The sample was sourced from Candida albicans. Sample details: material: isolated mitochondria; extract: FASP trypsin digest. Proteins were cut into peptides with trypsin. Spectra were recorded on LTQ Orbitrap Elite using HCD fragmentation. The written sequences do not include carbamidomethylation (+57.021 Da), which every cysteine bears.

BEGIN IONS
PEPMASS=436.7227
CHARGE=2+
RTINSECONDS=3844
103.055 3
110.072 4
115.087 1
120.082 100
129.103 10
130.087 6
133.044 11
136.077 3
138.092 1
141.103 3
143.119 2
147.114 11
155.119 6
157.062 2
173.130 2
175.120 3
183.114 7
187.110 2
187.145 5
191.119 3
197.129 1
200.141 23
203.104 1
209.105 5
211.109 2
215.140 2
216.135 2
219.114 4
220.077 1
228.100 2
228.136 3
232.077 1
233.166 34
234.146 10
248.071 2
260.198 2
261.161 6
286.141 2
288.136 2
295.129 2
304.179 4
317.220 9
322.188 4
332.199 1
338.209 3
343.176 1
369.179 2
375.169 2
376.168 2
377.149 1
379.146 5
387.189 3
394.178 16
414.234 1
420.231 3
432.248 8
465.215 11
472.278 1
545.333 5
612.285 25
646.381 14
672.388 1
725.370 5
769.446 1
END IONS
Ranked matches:
1) FLFACSK [confident]
Molecular formula: C41H61N9O10S | Calculated mass: 871.4262 Da | Error: +5.3 ppm | Bonds covered: 6 of 6 | From protein: Elongation factor G, mitochondrial (MEF1, Q5AL45) | Protein positions: 600-606 | Observed mass: 871.431 Da | Order not shown by the fragments: none
Matched peaks: 120.082 = F immonium, 233.166 = a2, 612.285 = y5, 394.178 = y3, 465.215 = y4, 147.114 = y1, 133.044 = C(cam) immonium, 129.103 = y1-18, 234.146 = y2, 130.087 = y1-17, 261.161 = b2, 379.146 = int(FAC), 725.370 = y6, 219.114 = int(FA), 191.119 = int(FA-28), 216.135 = y2-18, 248.071 = int(CS), 376.168 = y3-18, 232.077 = int(AC), 377.149 = y3-17, 332.199 = int(LFA), 220.077 = int(CS-28)